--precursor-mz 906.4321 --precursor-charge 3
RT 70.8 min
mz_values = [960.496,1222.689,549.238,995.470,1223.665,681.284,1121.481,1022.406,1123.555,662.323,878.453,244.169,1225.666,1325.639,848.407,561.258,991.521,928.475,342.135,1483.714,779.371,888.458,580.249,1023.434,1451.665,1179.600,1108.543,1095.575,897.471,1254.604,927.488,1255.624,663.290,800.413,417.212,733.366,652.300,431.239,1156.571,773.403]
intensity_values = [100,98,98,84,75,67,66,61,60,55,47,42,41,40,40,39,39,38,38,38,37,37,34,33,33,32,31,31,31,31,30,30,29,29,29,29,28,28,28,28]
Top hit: unknown

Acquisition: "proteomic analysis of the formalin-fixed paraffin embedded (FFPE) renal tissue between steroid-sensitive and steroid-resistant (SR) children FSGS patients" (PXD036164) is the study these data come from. Sample organism: Homo sapiens. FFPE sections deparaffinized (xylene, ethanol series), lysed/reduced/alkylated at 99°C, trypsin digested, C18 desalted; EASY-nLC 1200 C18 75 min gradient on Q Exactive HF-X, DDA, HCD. Sample conditions: material: kidney biopsy, formalin-fixed paraffin-embedded; clinical group: focal segmental glomerulosclerosis (children). Digestion was done with trypsin. The data were collected using HCD fragmentation.